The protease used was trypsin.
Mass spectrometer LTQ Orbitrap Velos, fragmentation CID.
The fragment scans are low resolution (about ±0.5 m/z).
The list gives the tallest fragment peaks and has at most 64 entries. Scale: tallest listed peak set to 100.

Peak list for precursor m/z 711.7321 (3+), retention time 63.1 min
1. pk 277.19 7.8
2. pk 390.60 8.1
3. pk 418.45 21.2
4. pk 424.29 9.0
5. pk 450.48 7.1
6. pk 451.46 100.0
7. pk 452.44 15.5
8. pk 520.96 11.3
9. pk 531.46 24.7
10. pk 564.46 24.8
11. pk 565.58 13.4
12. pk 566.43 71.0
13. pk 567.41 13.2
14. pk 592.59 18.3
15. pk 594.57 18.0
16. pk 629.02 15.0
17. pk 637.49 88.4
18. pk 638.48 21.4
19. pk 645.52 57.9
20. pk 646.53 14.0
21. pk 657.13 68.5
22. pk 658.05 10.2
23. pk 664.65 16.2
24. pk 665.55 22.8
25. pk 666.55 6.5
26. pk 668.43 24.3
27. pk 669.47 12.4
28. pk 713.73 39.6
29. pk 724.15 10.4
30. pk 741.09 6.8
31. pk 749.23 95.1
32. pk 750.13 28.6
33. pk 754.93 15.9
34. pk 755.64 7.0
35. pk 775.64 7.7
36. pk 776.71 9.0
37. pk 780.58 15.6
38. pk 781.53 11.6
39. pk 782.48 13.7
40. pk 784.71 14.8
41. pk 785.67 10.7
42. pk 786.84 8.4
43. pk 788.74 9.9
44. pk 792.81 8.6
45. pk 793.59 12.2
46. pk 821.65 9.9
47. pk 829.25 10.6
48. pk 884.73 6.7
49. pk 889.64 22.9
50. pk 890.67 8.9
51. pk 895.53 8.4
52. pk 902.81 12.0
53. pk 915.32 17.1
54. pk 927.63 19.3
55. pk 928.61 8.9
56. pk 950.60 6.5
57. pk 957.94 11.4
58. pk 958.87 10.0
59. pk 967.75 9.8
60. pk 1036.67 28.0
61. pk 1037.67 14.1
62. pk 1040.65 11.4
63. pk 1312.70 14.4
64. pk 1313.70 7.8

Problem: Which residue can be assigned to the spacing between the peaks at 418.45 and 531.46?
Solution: The observed gap, 113.01, agrees with the residue mass of leucine or isoleucine (L/I), 113.08.

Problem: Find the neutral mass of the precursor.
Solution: Computed: 2132.174 Da. Method: (m/z − 1.00728) × 3.

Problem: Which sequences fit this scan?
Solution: (+304.21)-ILNPFFM(+15.99)EIAADK(+304.21)
Confidence in the match: 99%
Other contenders: nothing close

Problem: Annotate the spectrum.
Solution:
418.45  b1
451.46  y1
452.44  y1 M+1
531.46  b2
566.43  y2
567.41  y2 M+1
592.59  b7²⁺
637.49  y3
638.48  y3 M+1
645.52  b3
646.53  b3 M+1
657.13  b8²⁺
713.73  b9²⁺
749.23  b10²⁺
775.64  b11-H2O²⁺
784.71  b11²⁺
821.65  y5
889.64  b5
890.67  b5 M+1
950.60  y6
1036.67  b6
1037.67  b6 M+1
1312.70  b8
1313.70  b8 M+1

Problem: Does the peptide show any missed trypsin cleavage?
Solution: None present.

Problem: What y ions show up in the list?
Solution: y1, y2, y3, y5 and y6.

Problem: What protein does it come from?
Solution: CMP-N-acetylneuraminate-beta-galactosamide-alpha-2,3-sialyltransferase 4 (St3gal4, P61131, Rattus norvegicus), residues 231 to 243.